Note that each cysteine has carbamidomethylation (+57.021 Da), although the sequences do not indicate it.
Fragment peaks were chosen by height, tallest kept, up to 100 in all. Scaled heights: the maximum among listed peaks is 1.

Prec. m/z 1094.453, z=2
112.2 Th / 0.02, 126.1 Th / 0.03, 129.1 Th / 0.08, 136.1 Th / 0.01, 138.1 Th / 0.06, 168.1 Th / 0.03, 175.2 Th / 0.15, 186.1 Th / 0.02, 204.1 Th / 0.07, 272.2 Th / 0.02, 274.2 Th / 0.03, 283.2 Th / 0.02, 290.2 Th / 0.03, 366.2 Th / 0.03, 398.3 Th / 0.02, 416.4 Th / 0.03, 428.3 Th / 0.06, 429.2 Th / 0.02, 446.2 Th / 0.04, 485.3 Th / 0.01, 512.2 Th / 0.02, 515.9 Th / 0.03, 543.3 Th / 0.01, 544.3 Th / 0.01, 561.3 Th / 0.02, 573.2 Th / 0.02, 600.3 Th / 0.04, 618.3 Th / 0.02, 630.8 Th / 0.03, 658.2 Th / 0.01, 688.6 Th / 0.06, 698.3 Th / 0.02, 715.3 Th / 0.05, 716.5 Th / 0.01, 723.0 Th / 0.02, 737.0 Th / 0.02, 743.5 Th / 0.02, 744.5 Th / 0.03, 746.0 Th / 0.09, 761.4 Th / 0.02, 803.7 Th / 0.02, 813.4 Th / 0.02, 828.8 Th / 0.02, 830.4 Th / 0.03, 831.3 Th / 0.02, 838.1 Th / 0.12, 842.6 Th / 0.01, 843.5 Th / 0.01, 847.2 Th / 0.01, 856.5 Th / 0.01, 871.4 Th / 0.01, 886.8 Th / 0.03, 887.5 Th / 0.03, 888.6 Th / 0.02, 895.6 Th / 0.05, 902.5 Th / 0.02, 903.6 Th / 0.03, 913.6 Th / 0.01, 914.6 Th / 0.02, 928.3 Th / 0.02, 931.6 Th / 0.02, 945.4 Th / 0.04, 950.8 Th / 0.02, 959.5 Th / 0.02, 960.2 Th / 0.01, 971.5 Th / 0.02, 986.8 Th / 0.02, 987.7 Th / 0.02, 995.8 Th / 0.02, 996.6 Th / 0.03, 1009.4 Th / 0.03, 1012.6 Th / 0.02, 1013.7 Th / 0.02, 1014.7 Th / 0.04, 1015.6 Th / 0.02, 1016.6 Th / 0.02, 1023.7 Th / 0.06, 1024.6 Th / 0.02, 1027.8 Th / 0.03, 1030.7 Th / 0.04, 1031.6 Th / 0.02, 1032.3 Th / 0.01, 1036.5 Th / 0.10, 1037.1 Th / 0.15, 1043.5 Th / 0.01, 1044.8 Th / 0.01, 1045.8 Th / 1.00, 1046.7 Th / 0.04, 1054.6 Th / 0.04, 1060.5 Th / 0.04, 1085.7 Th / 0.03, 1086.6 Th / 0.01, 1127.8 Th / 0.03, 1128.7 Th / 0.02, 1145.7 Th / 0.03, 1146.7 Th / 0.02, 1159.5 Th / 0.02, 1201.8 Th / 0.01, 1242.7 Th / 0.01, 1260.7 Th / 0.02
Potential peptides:
- TAKDS(ph)DDDDDVAVTVDRDR (prob. 99%)
PTMs: phosphorylation on S5 | Chemical formula: C82H135N26O42P | Bonds covered: 11 of 18 | Protein's organism: Homo sapiens | Precursor neutral mass: 2186.891 Da
Marked peaks:
175.2 y1
272.2 y2-H2O
290.2 y2
398.3 b4-H2O
416.4 b4
428.3 y3-H2O
446.2 y3
485.3 b5-H3PO4
515.9 y9++
561.3 y4
600.3 b6-H3PO4
715.3 b7-H3PO4
716.5 b7-H3PO4 isotope
744.5 y6-NH3
746.0 y13++
761.4 y6
813.4 b7
830.4 b8-H3PO4
831.3 b8-H3PO4 isotope
838.1 y15-H3PO4++
914.6 y8-NH3
931.6 y8
945.4 b9-H3PO4
1012.6 y9-H2O
1030.7 y9
1031.6 y9 isotope
1045.8 p-H3PO4++
1060.5 b10-H3PO4
1127.8 y10-H2O
1145.7 y10
1146.7 y10 isotope
1159.5 b11-H3PO4

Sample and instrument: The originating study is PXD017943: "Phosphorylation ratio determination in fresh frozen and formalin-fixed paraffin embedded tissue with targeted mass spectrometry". The sample originates from Homo sapiens. Sample details: material: fresh frozen brain tissue; clinical group: normal brain. Mass spectrometer used: Orbitrap Fusion Lumos. Fragment m/z values are accurate only to about 0.5.